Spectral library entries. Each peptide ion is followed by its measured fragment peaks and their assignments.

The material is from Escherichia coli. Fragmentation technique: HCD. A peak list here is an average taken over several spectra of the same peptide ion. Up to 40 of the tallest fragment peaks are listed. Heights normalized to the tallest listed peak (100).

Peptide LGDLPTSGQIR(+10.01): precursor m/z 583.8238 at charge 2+
90.09:15
92.56:8
101.07:7 imm(Q)
102.06:7
110.07:14
115.09:10
120.08:7
129.10:11
136.08:19
137.12:20
143.12:8 a2
147.11:9
167.09:23
171.11:29 b2
175.12:11
183.15:8
185.13:26 y1
198.12:12
201.12:11
214.15:11
226.12:62
255.14:7
287.14:12
339.20:45
359.26:9
371.23:7
404.71:15
410.28:7
418.70:17
438.27:9
460.25:7
471.22:8 int PTSGQ
539.77:11
540.27:17
570.32:16 y5
642.32:8
671.37:24 y6
750.41:13 y7-H2O
767.42:8
768.42:100 y7
Chance of being right: 0.99